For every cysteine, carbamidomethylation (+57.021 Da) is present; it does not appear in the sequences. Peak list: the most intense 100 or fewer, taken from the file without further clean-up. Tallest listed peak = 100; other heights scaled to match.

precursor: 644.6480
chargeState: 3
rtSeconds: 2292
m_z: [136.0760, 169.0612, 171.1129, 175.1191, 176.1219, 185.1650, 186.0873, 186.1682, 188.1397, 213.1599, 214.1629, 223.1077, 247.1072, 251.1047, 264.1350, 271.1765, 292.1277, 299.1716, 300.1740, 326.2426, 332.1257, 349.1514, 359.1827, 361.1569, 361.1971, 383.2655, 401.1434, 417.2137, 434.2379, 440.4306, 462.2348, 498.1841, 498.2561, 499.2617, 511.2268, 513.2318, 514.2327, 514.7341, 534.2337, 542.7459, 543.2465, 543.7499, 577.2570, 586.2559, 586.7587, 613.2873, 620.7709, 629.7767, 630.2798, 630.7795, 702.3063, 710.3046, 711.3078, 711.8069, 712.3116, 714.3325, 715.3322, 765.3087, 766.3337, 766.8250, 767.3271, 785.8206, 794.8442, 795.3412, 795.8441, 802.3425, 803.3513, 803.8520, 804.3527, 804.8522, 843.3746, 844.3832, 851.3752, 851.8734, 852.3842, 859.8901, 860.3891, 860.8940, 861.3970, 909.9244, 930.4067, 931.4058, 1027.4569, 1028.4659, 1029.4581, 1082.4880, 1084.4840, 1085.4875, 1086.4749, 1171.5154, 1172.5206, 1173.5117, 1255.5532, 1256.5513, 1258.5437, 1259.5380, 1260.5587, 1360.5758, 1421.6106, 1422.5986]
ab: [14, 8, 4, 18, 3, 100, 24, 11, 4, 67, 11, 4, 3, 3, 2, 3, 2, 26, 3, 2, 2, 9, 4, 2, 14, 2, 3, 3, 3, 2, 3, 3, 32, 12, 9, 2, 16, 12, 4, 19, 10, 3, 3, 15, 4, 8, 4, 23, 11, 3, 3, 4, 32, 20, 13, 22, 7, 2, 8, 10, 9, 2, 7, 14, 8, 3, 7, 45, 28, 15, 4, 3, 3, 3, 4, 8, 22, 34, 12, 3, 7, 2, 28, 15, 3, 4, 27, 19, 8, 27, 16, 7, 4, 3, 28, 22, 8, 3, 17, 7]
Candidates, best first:
- IVIGQYSSGPSETN[+0.9840]HWR [0.99]
PTMs: deamidation on N14
Formula: C85H126N24O28
Theoretical neutral mass: 1930.9173 Da
Error: +2.5 ppm
Backbone bonds with an ion: 16 of 16
From protein: Synaptotagmin-17 (SYT17, Q9BSW7)
Protein positions: 425-441
Precursor neutral mass: 1930.922 Da
Order not fixed by the main ion series: none
Peak identities: 136.0760 imm(Y) | 171.1129 int IG | 175.1191 y1 | 176.1219 y1 iso1 | 185.1650 a2 | 186.0873 int GQ | 186.1682 a2 iso1 | 213.1599 b2 | 214.1629 b2 iso1 | 223.1077 int YS-28 | 251.1047 int YS | 264.1350 int QY-28 | 292.1277 int QY | 299.1716 int IGQ | 300.1740 int IGQ iso1 | 326.2426 b3 | 349.1514 int GQY | 361.1971 y2 | 383.2655 b4 | 462.2348 int IGQY | 498.2561 y3 | 499.2617 y3 iso1 | 514.2327 y8(2+) | 514.7341 y8(2+) iso1 | 534.2337 y9-17(2+) | 542.7459 y9(2+) | 543.2465 y9(2+) iso1 | 543.7499 y9(2+) iso2 | 577.2570 y10-18(2+) | 586.2559 y10(2+) | 586.7587 y10(2+) iso1 | 613.2873 y4 | 620.7709 y11-18(2+) | 629.7767 y11(2+) | 630.2798 y11(2+) iso1 | 630.7795 y11(2+) iso2 | 702.3063 y12-18(2+) | 711.3078 y12(2+) | 711.8069 y12(2+) iso1 | 712.3116 y12(2+) iso2 | 714.3325 y5 | 715.3322 y5 iso1 | 766.3337 y13-18(2+) | 766.8250 y13-17(2+) | 767.3271 y13-17(2+) iso1 | 794.8442 y14-18(2+) | 795.3412 y14-17(2+) | 795.8441 y14-17(2+) iso1 | 803.8520 y14(2+) | 804.3527 y14(2+) iso1 | 804.8522 y14(2+) iso2 | 843.3746 y6 | 844.3832 y6 iso1 | 860.3891 y15(2+) | 860.8940 y15(2+) iso1 | 861.3970 y15(2+) iso2 | 909.9244 y16(2+) | 930.4067 y7 | 931.4058 y7 iso1 | 1027.4569 y8 | 1028.4659 y8 iso1 | 1084.4840 y9 | 1085.4875 y9 iso1 | 1171.5154 y10 | 1172.5206 y10 iso1 | 1258.5437 y11 | 1259.5380 y11 iso1 | 1421.6106 y12

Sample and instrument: Species of origin: Homo sapiens. Peptides were produced with trypsin as the protease. Dissociation method: HCD.